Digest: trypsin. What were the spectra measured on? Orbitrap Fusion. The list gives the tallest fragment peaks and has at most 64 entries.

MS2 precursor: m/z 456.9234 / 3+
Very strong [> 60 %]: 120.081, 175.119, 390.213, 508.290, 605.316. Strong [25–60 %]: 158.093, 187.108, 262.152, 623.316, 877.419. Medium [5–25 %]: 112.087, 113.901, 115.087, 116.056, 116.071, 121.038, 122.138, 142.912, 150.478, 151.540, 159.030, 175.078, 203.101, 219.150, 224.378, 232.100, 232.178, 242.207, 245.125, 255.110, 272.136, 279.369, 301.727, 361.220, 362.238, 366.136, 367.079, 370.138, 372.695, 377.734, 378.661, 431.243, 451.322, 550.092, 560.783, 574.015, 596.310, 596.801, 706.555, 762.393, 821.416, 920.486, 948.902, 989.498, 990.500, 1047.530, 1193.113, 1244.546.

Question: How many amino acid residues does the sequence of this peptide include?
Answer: Number of residues: 9.

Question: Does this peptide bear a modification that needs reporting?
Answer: Yes, it is modified: a TMTpro tag on the N-terminus.

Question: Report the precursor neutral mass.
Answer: It is 1367.748 Da, since (m/z − 1.00728) × 3 gives that value.

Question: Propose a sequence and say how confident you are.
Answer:
1) (+304.21)-GLDRDFVSR [confident]

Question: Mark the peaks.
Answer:
m/z 175.119: y(1) +R
m/z 262.152: y(2) +S
m/z 361.220: y(3) +V
m/z 508.290: y(4) +F
m/z 623.316: y(5) +D
m/z 390.213: y(6) 2+ +R
m/z 362.238: b(1) +(+304.21)-G
m/z 431.243: b(5) 2+
m/z 158.093: y(1)-NH3
m/z 245.125: y(2)-NH3
m/z 762.393: y(6)-NH3
m/z 877.419: y(7)-NH3
m/z 990.500: y(8)-NH3
m/z 187.108: internal VS
m/z 272.136: internal DR
m/z 112.087: R-NH3 immonium
m/z 120.081: F immonium

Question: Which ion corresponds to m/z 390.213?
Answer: The signal at m/z 390.213 corresponds to y(6) 2+, namely the last 6 residues (RDFVSR), charge 2+.

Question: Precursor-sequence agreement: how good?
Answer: The computed m/z is 456.9233; the error is therefore +0.1 ppm.

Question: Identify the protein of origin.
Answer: Tight junction protein 2 (Tjp2, Q9Z0U1), residues 198 to 206.

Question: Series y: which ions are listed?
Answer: y1, y2, y3, y4, y5 and y6.